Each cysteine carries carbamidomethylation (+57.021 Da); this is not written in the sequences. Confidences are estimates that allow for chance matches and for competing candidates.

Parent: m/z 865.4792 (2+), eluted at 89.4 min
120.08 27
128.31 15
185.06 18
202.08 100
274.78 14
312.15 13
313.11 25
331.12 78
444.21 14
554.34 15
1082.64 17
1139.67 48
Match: NSELFGPTAAALINAIK (very likely)
PTMs: none | Calculated monoisotopic mass: 1728.9410 Da | Share of listed intensity explained: 85% | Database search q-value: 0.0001 | From protein: UPF0371 protein SP_0341 (SP_0341, Q97SJ8) | Protein positions: 374-390
Peak assignments:
b2 202.08
b3 331.12
y12 1139.67
F immonium 120.08
b3-H2O 313.11
b2-NH3 185.06
y11 1082.64
b4 444.21

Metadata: Sample organism: Streptococcus pneumoniae TIGR4. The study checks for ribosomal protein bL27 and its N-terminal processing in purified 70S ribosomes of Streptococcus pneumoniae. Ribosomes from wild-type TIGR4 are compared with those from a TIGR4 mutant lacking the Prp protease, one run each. Proteins were proteolysed with trypsin. Data acquired on Q Exactive HF.